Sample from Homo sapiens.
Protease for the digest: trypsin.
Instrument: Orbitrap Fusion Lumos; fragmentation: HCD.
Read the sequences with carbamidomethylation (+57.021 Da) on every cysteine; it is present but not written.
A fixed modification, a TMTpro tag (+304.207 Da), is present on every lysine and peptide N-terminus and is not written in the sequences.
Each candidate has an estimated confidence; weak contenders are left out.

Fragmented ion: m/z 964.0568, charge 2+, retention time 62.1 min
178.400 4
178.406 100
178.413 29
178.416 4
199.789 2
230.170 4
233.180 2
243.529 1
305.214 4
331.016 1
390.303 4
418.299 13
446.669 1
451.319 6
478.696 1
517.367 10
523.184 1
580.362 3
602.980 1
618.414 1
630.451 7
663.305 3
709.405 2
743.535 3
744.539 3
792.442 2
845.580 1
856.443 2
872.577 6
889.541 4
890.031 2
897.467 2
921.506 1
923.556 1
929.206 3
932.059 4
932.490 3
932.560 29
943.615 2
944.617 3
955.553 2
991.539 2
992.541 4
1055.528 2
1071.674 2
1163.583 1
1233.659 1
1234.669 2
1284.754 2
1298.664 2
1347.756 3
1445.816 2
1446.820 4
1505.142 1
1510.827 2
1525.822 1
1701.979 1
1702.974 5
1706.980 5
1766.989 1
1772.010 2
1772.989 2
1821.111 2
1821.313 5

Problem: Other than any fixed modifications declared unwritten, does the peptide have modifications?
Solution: Yes, this peptide carries oxidation on M8.

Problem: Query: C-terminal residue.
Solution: Lysine, symbol K.

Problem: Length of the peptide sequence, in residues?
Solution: 11 residues in total.

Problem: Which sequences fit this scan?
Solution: IVLLEAQM(+15.99)EEK
Estimated confidence: 99%

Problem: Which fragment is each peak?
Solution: y1 = 451.319 | y2 = 580.362 | y3 = 709.405 | y4 = 856.443 | y6 = 1055.528 | b1 = 418.299 | b2 = 517.367 | b3 = 630.451 | b4 = 743.535 | b5 = 872.577 | b6 = 943.615 | b7 = 1071.674 | b9 = 1347.756 | y4-64 = 792.442 | y6-64 = 991.539 | y8-64 = 1233.659 | y10-64 = 1445.816 | a1 = 390.303 | precursor-64(2+) = 932.059 | cleaved tag = 305.214

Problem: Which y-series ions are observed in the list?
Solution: y1, y2, y3, y4 and y6.

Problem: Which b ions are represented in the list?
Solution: b1, b2, b3, b4, b5, b6, b7 and b9.

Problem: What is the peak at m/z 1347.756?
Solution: What appears at m/z 1347.756 is b9, namely the first 9 residues (IVLLEAQME), charge 1+.

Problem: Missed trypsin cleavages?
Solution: It has none.